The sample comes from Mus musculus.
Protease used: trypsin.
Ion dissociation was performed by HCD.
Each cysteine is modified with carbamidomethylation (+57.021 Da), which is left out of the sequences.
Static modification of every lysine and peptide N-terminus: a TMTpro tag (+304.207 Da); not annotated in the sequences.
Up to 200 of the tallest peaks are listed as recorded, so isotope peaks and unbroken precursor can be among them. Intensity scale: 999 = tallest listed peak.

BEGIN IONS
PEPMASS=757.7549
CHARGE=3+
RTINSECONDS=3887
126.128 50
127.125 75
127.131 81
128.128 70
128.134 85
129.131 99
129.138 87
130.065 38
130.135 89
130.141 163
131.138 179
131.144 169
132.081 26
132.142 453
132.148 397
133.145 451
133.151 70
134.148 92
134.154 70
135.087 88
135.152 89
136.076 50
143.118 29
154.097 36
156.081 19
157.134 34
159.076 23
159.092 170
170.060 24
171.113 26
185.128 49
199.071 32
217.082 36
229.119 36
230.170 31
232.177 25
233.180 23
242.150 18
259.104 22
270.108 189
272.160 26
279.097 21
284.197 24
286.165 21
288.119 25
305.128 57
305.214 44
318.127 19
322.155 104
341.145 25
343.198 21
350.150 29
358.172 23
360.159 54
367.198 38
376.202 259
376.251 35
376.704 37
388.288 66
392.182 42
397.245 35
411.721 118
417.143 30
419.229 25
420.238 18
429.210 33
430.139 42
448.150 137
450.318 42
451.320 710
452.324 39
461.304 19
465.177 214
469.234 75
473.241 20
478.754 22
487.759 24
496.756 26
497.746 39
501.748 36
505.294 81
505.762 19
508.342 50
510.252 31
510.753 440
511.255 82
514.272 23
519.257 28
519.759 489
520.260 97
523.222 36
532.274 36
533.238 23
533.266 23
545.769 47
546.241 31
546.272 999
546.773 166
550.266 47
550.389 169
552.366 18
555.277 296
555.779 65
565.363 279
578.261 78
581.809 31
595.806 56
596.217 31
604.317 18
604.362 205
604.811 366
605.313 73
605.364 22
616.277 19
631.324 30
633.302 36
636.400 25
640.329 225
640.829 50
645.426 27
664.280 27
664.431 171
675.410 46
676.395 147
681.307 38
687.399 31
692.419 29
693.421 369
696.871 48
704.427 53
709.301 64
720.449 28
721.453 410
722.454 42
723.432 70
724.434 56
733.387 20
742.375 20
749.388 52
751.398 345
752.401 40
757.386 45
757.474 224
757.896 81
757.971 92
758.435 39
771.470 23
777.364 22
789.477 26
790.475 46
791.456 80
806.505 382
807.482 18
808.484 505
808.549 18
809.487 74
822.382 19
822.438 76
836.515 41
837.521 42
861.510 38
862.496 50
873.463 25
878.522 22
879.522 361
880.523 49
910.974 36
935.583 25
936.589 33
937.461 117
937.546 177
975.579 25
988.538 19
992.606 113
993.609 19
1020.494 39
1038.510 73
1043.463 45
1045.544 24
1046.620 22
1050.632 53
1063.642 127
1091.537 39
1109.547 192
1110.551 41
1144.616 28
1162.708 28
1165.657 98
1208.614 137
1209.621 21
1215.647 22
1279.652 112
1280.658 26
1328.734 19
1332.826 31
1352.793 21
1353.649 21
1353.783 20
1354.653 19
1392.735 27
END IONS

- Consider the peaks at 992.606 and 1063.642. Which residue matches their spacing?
  gap=71.036; residue=alanine (A); residue mass=71.037

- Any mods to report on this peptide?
  Modified: yes (oxidation on M4).

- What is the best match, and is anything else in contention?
  AEVM[+15.9949]ADTAVALASGNVK - high, 99%

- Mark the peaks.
  126.128 (reporter), 127.125 (reporter), 127.131 (reporter), 128.128 (reporter), 128.134 (reporter), 129.131 (reporter), 129.138 (reporter), 130.135 (reporter), 130.141 (reporter), 131.138 (reporter), 131.144 (reporter), 132.142 (reporter), 132.148 (reporter), 133.145 (reporter), 133.151 (reporter), 134.148 (reporter), 134.154 (reporter), 135.152 (reporter), 242.150 (internal AVA), 259.104 (internal SGN), 270.108 (internal ADT-H2O), 272.160 (internal TAV), 284.197 (internal VAL), 288.119 (internal ADT), 305.214 (cleaved tag), 343.198 (internal TAVA), 358.172 (internal SGNV), 376.251 (b1), 451.320 (y1), 452.324 (y1+i), 505.294 (b2), 550.389 (y2), 604.362 (b3), 605.364 (b3+i), 664.431 (y3), 687.399 (b4-CH4SO), 704.427 (y4-NH3), 721.453 (y4), 722.454 (y4+i), 733.387 (b4-H2O), 751.398 (b4), 752.401 (b4+i), 758.435 (b5-CH4SO), 790.475 (y5-H2O), 791.456 (y5-NH3), 808.484 (y5), 809.487 (y5+i), 822.438 (b5), 861.510 (y6-H2O), 862.496 (y6-NH3), 873.463 (b6-CH4SO), 879.522 (y6), 880.523 (y6+i), 937.461 (b6), 975.579 (y7-NH3), 992.606 (y7), 993.609 (y7+i), 1020.494 (b7-H2O), 1038.510 (b7), 1045.544 (b8-CH4SO), 1046.620 (y8-NH3), 1063.642 (y8), 1091.537 (b8-H2O), 1109.547 (b8), 1110.551 (b8+i), 1144.616 (b9-CH4SO), 1162.708 (y9), 1208.614 (b9), 1209.621 (b9+i), 1215.647 (b10-CH4SO), 1279.652 (b10), 1280.658 (b10+i), 1328.734 (b11-CH4SO), 1392.735 (b11)

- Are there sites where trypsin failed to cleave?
  Missed cleavages: none.